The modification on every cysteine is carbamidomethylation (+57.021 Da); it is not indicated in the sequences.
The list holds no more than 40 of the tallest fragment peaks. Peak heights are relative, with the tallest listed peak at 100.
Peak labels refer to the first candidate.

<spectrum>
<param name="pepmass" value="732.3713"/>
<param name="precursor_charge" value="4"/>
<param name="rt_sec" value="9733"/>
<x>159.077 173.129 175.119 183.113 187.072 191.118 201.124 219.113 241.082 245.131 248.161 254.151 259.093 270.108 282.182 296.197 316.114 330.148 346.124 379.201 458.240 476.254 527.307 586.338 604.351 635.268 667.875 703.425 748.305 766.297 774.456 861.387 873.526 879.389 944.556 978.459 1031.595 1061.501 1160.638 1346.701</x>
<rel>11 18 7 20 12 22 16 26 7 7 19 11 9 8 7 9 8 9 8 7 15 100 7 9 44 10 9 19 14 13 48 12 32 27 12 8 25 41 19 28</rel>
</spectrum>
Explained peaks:
y2+ +TK 248.161
y3+ +M 379.201
y4+ +P 476.254
y5+ +K 604.351
y6+ +V 703.425
y7+ +A 774.456
y8+ +V 873.526
y9+ +A 944.556
y10+ +S 1031.595
y11+ +E 1160.638
y13+ +GE 1346.701
b2+ +FA 219.113
b6+ 635.268
b8+ +ML 879.389
b9+ +V 978.459
y4-H2O+ 458.240
y5-H2O+ 586.338
b7-H2O+ 748.305
b8-H2O+ 861.387
b10-H2O+ 1061.501
a2+ 191.118
internal AS 159.077
internal VT-CO 173.129
internal VT-H2O 183.113
internal GE 187.072
internal VT 201.124
internal EE-H2O 241.082
internal ML 245.131
internal EE 259.093
internal GEE 316.114
internal PMT 330.148
internal SEE 346.124
Peptide call: FAASEEMLVTVLSAMGEESAVAVKPMTK - 0.99
Modified residues: none
Chemical formula: C127H212N30O42S3
Calculated mass: 2925.4538 Da
Error: +0.8 ppm
Explained intensity: 90%
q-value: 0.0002
Order taken from the database: F1-A2, A3-E6, M7-L8, T10-M15, G16-E17, T27-K28

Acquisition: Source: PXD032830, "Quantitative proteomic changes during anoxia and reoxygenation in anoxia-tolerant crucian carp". The sample: organism: Carassius carassius. The sample was digested using trypsin. Spectra from Q Exactive.